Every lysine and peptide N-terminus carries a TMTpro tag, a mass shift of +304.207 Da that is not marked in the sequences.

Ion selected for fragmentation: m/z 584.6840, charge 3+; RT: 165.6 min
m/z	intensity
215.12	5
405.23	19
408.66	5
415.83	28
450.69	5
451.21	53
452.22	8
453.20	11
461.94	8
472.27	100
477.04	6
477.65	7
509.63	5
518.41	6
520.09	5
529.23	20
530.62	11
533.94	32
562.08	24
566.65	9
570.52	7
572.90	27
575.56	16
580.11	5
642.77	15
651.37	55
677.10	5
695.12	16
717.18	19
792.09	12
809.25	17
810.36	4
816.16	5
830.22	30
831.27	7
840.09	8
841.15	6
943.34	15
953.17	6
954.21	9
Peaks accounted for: 405.23 = y_4++, 415.83 = b_5++, 451.21 = y_1, 452.22 = y_1 13C, 461.94 = y_5++, 472.27 = b_6++, 520.09 = b_7-H2O++, 529.23 = b_7++, 562.08 = y_2-H2O, 580.11 = y_2, 651.37 = b_9++, 677.10 = y_3-H2O, 695.12 = y_3, 717.18 = b_4, 792.09 = y_4-NH3, 809.25 = y_4, 810.36 = y_4 13C, 830.22 = b_5, 831.27 = b_5 13C, 943.34 = b_6
Assignment: IGLELLNDEK
Match probability: 0.99
Mods: only the fixed ones | Chemical formula: C66[13C]14H136N14[15N]4O24 | Calculated monoisotopic mass: 1751.0326 Da | Error: -1.4 ppm | Share of listed intensity explained: 69% | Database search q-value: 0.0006 | Neutral mass: 1751.030 Da | Residues the ladder does not order: I1-E4

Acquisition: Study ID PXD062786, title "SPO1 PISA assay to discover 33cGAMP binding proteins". Source organism: Bacillus phage SPO1. Peptides were produced with trypsin as the protease. Instrument: Orbitrap Eclipse, CID. Fragment m/z values are accurate only to about 0.5.